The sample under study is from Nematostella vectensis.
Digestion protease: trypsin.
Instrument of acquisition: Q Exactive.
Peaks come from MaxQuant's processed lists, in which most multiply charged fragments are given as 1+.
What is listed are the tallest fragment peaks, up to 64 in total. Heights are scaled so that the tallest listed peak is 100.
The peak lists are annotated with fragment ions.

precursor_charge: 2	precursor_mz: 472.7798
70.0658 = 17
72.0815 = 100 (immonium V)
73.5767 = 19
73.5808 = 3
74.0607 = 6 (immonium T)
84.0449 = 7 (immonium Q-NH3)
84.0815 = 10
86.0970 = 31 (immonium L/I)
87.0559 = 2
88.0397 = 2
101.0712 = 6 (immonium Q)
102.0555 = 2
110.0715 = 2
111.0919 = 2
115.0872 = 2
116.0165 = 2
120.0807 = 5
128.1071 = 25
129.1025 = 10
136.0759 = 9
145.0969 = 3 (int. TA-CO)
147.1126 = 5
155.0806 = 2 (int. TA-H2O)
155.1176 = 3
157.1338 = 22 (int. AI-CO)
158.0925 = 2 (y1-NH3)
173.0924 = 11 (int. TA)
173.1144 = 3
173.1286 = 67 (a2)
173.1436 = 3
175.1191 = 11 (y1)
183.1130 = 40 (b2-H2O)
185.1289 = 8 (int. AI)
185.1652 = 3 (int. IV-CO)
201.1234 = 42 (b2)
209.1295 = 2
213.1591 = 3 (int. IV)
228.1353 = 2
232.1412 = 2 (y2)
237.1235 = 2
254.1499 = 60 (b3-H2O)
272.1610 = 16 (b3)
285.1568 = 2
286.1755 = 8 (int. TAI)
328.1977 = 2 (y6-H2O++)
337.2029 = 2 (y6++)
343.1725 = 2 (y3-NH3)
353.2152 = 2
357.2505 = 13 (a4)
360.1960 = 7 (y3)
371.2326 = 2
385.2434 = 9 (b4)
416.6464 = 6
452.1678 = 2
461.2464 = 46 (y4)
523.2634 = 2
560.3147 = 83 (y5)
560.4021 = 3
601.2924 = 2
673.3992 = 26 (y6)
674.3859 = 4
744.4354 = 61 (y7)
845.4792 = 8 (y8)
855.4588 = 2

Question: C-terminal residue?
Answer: R = arginine.

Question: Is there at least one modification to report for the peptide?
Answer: No modifications to list.

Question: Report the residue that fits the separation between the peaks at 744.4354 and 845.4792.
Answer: Taking the difference yields 101.0438, in agreement with threonine (T), residue mass 101.0477.

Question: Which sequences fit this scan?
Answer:
  VTAIVTQGR (99%)

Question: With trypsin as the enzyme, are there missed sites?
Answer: Zero missed sites.

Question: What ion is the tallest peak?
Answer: m/z: 72.0815 | Ion: immonium V | Description: the immonium ion of valine

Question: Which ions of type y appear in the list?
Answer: y1, y2, y3, y4, y5, y6, y7 and y8.